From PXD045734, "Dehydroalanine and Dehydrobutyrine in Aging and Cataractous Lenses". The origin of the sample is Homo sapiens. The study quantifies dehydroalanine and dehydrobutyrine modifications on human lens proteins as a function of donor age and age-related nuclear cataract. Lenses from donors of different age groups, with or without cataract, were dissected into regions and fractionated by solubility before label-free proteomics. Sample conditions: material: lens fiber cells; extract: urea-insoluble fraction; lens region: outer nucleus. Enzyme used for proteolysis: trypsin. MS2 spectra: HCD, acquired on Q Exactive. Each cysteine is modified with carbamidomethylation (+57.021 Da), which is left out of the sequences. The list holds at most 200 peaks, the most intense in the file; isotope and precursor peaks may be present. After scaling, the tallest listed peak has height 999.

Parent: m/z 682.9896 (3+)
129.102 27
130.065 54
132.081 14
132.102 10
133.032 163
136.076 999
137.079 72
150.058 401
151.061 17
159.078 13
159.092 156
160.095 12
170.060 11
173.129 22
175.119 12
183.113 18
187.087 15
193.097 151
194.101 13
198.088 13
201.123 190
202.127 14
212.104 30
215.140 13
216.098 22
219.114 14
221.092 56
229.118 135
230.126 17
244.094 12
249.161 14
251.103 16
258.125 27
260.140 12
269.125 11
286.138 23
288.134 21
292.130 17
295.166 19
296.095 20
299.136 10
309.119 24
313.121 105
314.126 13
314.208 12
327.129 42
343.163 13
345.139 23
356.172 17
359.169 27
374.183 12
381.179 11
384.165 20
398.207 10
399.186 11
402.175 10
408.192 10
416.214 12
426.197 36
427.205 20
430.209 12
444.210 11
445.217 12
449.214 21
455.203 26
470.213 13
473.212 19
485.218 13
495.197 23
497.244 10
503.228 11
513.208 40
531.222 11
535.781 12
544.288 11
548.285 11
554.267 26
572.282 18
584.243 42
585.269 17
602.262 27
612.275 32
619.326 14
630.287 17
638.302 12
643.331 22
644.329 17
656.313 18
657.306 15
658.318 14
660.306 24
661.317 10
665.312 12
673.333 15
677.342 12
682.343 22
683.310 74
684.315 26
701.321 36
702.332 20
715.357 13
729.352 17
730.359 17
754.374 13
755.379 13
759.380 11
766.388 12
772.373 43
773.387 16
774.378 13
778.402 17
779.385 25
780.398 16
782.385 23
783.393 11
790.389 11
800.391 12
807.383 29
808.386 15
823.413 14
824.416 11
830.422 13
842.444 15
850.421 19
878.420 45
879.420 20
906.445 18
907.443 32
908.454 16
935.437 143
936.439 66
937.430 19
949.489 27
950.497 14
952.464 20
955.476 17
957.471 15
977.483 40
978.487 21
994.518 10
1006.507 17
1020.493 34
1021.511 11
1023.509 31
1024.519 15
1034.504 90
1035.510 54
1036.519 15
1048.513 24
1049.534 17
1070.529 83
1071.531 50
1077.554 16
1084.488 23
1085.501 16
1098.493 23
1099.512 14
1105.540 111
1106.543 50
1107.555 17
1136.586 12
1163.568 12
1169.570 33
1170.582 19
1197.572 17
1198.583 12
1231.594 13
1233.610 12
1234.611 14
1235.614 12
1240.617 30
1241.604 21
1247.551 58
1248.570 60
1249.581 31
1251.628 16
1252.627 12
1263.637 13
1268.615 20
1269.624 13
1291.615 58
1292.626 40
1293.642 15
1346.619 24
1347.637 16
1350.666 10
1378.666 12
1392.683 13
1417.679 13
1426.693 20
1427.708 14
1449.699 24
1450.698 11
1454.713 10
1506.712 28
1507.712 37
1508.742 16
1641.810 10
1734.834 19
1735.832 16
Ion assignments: 150.058: y(1) | 313.121: y(2) | 1084.488: y(9) | 1247.551: y(10) | 1346.619: y(11) | 229.118: b(2) | 286.138: b(3) | 343.163: b(4) | 444.210: b(5) | 630.287: b(6) | 701.321: b(7) | 800.391: b(8) | 673.333: b(12)²⁺ | 1734.834: b(16) | 426.197: b(5)-H2O | 612.275: b(6)-H2O | 782.385: b(8)-H2O | 201.123: a(2) | 416.214: a(5) | 159.078: int(GT) | 193.097: int(GY-CO) | 198.088: int(GGT-H2O) | 212.104: int(PN) | 216.098: int(GGT) | 219.114: int(FA) | 221.092: int(GY) | 230.126: int(WA-CO) | 244.094: int(EGG) | 258.125: int(WA) | 260.140: int(TW-CO) | 288.134: int(TW) | 292.130: int(AGY) | 345.139: int(EGGT) | 359.169: int(TWA) | 402.175: int(GGTW) | 430.209: int(PNFA) | 449.214: int(YER) | 497.244: int(ERPN) | 548.285: int(VYER) | 136.076: immonium Y | 159.092: immonium W | 137.079: immonium Y 13C | 151.061: y(1) 13C | 160.095: immonium W 13C | 194.101: int(GY-CO) 13C | 202.127: a(2) 13C | 314.126: y(2) 13C | 427.205: b(5)-H2O 13C | 783.393: b(8)-H2O 13C | 1735.832: b(16) 13C
Rank 1: VEGGTWAVYERPNFAGYM
Probability: 99%
Molecular formula: C94H131N23O27S
Calculated monoisotopic mass: 2045.9305 Da
Bond coverage: 11 of 17
Source protein: Gamma-crystallin S (CRYGS, P22914)
Protein positions: 42-59
Precursor neutral mass: 2045.947 Da
Peptide ends: one end was not made by the enzyme
Stretches of unproven order: V1-E2, E10-P12, N13-G16